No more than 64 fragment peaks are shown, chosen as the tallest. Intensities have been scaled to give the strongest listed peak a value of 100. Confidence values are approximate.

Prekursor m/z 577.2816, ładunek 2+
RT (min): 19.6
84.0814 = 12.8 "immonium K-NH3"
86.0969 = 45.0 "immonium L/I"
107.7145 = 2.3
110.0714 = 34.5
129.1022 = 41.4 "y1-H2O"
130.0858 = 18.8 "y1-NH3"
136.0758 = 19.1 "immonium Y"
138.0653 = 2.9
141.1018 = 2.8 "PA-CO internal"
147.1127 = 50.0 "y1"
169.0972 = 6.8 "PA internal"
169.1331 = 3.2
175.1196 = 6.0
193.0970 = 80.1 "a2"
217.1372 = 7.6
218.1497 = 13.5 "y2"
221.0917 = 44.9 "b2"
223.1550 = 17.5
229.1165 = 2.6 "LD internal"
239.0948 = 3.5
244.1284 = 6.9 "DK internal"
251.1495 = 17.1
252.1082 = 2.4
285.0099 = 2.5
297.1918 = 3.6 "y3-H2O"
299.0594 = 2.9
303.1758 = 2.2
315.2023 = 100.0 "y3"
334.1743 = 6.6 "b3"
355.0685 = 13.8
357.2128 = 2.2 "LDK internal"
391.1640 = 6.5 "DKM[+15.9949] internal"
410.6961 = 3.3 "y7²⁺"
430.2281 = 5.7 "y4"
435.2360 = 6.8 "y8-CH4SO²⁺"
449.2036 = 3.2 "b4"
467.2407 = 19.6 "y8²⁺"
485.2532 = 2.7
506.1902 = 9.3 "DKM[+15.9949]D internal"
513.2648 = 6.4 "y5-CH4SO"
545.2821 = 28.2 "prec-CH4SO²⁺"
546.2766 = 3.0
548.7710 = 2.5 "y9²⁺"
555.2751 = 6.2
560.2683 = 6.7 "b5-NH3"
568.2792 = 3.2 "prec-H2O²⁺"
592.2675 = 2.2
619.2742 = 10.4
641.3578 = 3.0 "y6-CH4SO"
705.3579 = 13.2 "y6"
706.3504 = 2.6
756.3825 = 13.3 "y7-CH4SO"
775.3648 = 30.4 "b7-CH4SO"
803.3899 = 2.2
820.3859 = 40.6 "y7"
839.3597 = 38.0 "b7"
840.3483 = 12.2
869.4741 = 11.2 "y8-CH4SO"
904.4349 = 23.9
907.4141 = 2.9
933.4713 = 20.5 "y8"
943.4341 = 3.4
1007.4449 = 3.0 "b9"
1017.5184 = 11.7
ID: GYLDKM[+15.9949]DPAK (0.99)
Precursor mass error: +0.1 ppm
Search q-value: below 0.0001
Precursor neutral mass: 1152.549 Da
Order not fixed by the main ion series: K5-M6

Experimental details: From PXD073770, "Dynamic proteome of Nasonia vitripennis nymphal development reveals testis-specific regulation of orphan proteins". The origin of the sample is Nasonia vitripennis. The sample was digested using trypsin. Mass spectrometer: Q Exactive HF.